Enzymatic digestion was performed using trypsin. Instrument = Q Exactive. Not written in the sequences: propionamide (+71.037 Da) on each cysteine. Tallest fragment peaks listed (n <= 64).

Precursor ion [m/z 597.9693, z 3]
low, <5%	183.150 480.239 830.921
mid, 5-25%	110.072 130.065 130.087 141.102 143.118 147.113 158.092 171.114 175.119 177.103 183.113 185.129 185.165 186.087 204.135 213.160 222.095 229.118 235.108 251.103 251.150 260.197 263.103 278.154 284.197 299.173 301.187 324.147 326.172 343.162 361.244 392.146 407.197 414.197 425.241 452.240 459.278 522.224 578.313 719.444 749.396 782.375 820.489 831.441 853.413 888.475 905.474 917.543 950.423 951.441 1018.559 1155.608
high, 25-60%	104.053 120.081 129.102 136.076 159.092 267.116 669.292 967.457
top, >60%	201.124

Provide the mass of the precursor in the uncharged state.
Multiplying (m/z − 1.00728) by 3 gives a neutral mass of 1790.886 Da.

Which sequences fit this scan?
MYGVWHLTEQWTLK
ID confidence: 0.99

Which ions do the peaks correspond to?
104.053 is imm(M), 110.072 is imm(H), 129.102 is y1-H2O, 130.087 is y1-NH3, 136.076 is imm(Y), 147.113 is y1, 159.092 is imm(W), 260.197 is y2, 267.116 is a2, 361.244 is y3, 480.239 is GVWH internal, 578.313 is y9^2, 749.396 is y12^2, 830.921 is y13^2, 905.474 is y7, 1018.559 is y8, 1155.608 is y9
Another precursor seems to contribute: DINAIFDEMK (2+), giving 229.118 is b2, 278.154 is y2, 343.162 is b3, 407.197 is y3, 414.197 is b4, 522.224 is y4, 669.292 is y5, 782.375 is y6, 853.413 is y7, 967.457 is y8